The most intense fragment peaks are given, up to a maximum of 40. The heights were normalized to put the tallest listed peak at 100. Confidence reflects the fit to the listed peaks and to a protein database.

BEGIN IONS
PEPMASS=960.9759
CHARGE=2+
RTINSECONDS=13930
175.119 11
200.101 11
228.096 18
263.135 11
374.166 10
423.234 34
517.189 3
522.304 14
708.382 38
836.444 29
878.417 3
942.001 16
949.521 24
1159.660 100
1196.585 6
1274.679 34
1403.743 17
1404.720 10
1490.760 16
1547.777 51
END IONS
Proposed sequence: TSGQGSEDPILQWVTFR
Probability correct: 0.75
Other contenders: SSAQGSEDPILQWVTFR, probability 0.15
Fragment annotation for the first candidate: y1 +R 175.12, y3 +TF 423.23, y4 +V 522.30, y5 +W 708.38, y6 +Q 836.44, y7 +L 949.52, y9 +PI 1159.66, y10 +D 1274.68, y11 +E 1403.74, y12 +S 1490.76, y13 +G 1547.78, b4 374.17, b3-H2O 228.10

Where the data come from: Origin (species): Pseudomonas putida KT2440. Sample details: strain: PaW85 (KT2440 isogenic); material: whole cells; genotype: wild type; medium: M9 glucose + casamino acids; time: mid-log phase. Enzyme used for proteolysis: trypsin. Analysis was carried out on LTQ Orbitrap XL.